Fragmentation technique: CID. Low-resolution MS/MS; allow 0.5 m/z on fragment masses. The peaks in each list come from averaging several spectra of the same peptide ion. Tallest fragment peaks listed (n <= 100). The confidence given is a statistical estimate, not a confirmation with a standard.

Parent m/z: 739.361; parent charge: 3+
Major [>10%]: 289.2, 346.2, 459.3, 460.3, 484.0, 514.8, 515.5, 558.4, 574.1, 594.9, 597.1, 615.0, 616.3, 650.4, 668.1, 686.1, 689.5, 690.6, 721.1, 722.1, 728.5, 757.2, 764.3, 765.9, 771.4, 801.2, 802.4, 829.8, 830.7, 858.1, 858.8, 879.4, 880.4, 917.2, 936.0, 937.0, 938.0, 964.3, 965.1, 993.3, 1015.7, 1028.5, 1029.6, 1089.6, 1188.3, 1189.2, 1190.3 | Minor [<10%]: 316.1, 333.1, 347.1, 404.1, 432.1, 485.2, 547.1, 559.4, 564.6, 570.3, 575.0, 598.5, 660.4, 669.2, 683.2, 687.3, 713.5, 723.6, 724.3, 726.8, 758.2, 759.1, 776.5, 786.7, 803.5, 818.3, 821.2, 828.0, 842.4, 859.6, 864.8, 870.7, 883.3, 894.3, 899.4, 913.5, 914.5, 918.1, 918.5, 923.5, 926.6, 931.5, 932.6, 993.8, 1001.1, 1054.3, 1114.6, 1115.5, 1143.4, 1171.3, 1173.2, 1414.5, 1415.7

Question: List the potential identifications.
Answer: SVDEAIAAC[Carbamidomethyl]GDVPEIMVIGGGR (prob. 99%)

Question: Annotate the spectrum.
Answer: [(289.2, "y3"), (346.2, "y4"), (459.3, "y5"), (558.4, "y6"), (689.5, "y7"), (931.5, "y9"), (1028.5, "y10"), (514.8, "y10(2+)"), (564.6, "y11(2+)"), (650.4, "y13(2+)"), (765.9, "y15(2+)"), (801.2, "y16(2+)"), (858.1, "y17(2+)"), (1015.7, "y20(2+)"), (686.1, "b7"), (917.2, "b9"), (1089.6, "b11"), (1188.3, "b12"), (594.9, "b12(2+)"), (1414.5, "b14"), (764.3, "b15(2+)"), (829.8, "b16(2+)"), (879.4, "b17(2+)"), (936.0, "b18(2+)"), (964.3, "b19(2+)"), (993.3, "b20(2+)"), (913.5, "y9-H2O"), (899.4, "b9-H2O"), (460.3, "y5 iso1"), (559.4, "y6 iso1"), (690.6, "y7 iso1"), (918.1, "b9 iso1"), (1029.6, "y10 iso1"), (1189.2, "b12 iso1"), (1415.7, "b14 iso1")]

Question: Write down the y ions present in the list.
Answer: y3, y4, y5, y6, y7, y9, y10, y11, y13, y15, y16, y17 and y20.